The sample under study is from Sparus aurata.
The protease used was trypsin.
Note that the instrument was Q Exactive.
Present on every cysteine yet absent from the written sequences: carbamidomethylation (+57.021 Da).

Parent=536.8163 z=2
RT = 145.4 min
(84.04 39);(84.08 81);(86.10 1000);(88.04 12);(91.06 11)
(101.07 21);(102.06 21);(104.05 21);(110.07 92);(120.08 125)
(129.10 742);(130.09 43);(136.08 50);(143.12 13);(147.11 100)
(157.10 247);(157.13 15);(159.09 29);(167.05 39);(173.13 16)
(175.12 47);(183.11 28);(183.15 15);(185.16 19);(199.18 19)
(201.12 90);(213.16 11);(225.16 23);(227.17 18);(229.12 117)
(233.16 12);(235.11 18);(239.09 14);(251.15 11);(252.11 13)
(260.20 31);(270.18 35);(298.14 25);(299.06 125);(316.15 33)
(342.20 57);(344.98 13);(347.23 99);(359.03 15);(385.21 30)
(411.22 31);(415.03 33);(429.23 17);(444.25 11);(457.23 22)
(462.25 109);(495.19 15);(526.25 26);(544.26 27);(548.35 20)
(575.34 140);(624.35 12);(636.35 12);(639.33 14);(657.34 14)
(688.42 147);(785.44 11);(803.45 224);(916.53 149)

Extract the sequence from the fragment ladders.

With a charge of 2+, the precursor at m/z 536.8163 amounts to 1071.618 Da as a neutral molecule.

y series, C-terminal residue first, counted from water plus a proton (19.018):
y1 147.11: +128.09 = K
y2 260.20: +113.09 = L/I
y3 347.23: +87.03 = S
y4 462.25: +115.02 = D
y5 575.34: +113.09 = L/I
y6 688.42: +113.08 = L/I
y7 803.45: +115.03 = D
y8 916.53: +113.08 = L/I
Intact peptide (MH+) less the final y ion: 156.10 = a gap that may be R, or G + V (this step gives no order)

Take a proton (1.007) as the start and read the b series from the N-terminus:
b? 157.10: +156.09 = a gap that may be R, or G + V (this step gives no order)
b? 270.18: +113.08 = L/I
b? 385.21: +115.03 = D

From these steps alone: {156.09}LDLLDSLK. L = Leu or Ile.

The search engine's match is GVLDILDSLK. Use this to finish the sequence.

- GV: calculated 156.090, observed 156.09
The peptide's calculated mass is 1071.618 Da.

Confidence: near certain, 99%
Marked peaks:
ion	m/z
Imm-K-NH3	84.08
Imm-L/I	86.10
Imm-D	88.04
a2	129.10
y1-NH3	130.09
y1	147.11
b2	157.10
int(SL-CO)	173.13
int(SL-H2O)	183.11
int(VL-CO)	185.16
int(IL-CO)	199.18
int(SL)	201.12
int(VL)	213.16
int(IL)	227.17
int(LD)	229.12
y2	260.20
b3	270.18
int(LDS-H2O)	298.14
int(LDS)	316.15
int(LDI)	342.20
y3	347.23
b4	385.21
int(ILDS)	429.23
y4-H2O	444.25
int(DILD)	457.23
y4	462.25
y5	575.34
y6	688.42
y7-H2O	785.44
y7	803.45
y8	916.53